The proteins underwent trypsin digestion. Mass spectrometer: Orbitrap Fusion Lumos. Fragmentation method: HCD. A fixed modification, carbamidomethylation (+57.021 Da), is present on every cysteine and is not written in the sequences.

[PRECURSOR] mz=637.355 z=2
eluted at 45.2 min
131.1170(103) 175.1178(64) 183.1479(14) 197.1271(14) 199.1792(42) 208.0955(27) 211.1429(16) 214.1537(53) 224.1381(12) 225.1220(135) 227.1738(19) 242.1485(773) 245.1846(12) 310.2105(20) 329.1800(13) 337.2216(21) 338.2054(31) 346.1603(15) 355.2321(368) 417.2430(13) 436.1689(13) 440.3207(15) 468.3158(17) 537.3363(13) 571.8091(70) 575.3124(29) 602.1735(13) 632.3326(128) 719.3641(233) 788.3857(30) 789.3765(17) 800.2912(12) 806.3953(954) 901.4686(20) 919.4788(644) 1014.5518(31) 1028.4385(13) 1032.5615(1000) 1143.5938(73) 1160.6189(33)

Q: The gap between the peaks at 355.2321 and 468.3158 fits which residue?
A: Observed difference: 113.0837. Matching residue: leucine or isoleucine (L/I). Residue mass: 113.0841.

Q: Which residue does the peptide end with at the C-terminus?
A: It is arginine (R).

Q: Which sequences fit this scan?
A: IQLISSGGTLER [very high, 99%]

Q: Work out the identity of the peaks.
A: 1032.5615 [y10] | 806.3953 [y8] | 242.1485 [b2] | 919.4788 [y9] | 355.2321 [b3] | 719.3641 [y7] | 225.1220 [b2-NH3] | 632.3326 [y6] | 1143.5938 [y11-NH3] | 571.8091 [y11-H2O^2] | 175.1178 [y1] | 214.1537 [a2] | 199.1792 [int(LI-CO)] | 1160.6189 [y11] | 1014.5518 [y10-H2O] | 338.2054 [b3-NH3] | 788.3857 [y8-H2O] | 575.3124 [y5] | 337.2216 [b3-H2O] | 901.4686 [y9-H2O] | 227.1738 [int(LI)] | 468.3158 [b4] | 789.3765 [y8-NH3] | 440.3207 [a4] | 537.3363 [b5-H2O] | 329.1800 [int(GGTL)] | 417.2430 [y3] | 224.1381 [b2-H2O]